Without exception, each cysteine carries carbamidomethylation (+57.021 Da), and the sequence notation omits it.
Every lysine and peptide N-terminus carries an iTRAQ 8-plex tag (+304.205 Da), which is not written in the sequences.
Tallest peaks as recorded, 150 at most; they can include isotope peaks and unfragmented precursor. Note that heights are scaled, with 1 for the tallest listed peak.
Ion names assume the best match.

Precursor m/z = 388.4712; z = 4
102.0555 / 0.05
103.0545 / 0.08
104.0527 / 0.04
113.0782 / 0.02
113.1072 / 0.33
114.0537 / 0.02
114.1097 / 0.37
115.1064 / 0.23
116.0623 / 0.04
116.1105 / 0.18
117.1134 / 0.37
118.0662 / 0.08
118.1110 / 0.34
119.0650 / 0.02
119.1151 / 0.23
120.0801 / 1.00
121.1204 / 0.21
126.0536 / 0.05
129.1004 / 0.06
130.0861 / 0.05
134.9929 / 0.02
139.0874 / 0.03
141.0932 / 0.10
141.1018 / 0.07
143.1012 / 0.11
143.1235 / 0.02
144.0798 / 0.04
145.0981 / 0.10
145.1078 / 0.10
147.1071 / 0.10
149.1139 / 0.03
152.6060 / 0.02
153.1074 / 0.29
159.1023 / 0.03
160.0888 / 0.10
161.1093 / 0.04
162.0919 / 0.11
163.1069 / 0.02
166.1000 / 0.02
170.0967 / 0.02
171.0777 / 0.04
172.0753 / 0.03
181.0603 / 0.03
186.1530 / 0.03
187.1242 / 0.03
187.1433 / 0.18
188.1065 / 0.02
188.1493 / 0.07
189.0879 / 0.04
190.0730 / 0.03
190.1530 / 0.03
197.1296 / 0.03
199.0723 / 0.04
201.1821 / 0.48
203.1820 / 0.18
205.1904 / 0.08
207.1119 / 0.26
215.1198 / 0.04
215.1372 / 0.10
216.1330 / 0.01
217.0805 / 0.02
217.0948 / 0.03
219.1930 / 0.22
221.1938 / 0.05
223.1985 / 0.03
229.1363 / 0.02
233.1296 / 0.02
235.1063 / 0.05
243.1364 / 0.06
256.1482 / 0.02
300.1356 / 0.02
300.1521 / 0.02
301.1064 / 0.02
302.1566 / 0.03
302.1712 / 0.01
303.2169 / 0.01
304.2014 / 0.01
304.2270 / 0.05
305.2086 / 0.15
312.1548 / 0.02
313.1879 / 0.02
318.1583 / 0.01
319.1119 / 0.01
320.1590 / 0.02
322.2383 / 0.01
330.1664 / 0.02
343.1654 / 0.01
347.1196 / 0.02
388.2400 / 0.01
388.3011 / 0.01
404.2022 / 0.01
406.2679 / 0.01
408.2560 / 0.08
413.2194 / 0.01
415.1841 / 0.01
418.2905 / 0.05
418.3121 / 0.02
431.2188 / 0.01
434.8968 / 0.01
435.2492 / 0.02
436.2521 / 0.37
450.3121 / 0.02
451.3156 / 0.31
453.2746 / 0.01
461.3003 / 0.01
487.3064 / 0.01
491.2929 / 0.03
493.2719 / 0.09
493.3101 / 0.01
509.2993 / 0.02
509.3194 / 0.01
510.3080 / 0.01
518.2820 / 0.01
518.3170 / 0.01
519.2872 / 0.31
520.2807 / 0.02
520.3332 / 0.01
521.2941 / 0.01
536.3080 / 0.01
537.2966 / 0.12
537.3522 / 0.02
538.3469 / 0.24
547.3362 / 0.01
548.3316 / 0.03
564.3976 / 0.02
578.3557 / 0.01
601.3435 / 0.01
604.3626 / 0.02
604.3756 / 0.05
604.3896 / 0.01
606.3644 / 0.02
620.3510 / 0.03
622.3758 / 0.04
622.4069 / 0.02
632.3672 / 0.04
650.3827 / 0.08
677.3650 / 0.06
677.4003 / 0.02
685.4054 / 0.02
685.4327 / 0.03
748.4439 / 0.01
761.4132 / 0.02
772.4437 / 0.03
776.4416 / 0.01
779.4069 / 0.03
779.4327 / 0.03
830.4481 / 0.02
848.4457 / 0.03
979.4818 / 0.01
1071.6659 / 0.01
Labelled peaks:
mz,ion
451.3156,y1
538.3469,y2
685.4054,y3
772.4437,y4
436.2521,b1
537.2966,b2
650.3827,b3
779.4327,b4
520.3332,y2-H2O
519.2872,b2-H2O
632.3672,b3-H2O
761.4132,b4-H2O
848.4457,b5-H2O
408.2560,a1
509.2993,a2
622.3758,a3
312.1548,internal LES-H2O
330.1664,internal LES
102.0555,E immonium
104.0527,M immonium
305.2086,tag ion
113.1072,reporter ion
114.1097,reporter ion
115.1064,reporter ion
116.1105,reporter ion
117.1134,reporter ion
118.1110,reporter ion
119.1151,reporter ion
121.1204,reporter ion
Suggested sequence: MTLESFSK
Chance of being right: 99%
Mods: only the fixed ones
Chemical formula: C55[13C]14H115N15[15N]2O20S
Error: -5.0 ppm
Explained intensity: 41%
Backbone bonds with an ion: 7 of 7
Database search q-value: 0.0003
From protein: Glutathione S-transferase omega-1 (Gsto1, O09131)
Location: 115-122
Species: Mus musculus
Residues whose order the peaks leave open: none

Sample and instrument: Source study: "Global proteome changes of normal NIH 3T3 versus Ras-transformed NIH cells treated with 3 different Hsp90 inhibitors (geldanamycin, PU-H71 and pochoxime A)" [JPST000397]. Taxonomy: Mus musculus. The sample: material: cultured fibroblast cells; time: 24 h treatment; medium: DMEM with 10% fetal bovine serum; mixed in run: normal NIH-3T3 and Ras-transformed NIH-3T3 cells treated with vehicle (DMSO), geldanamycin, PU-H71 or pochoxime A. The protein sample was treated with trypsin for digestion. The instrument was TripleTOF 5600.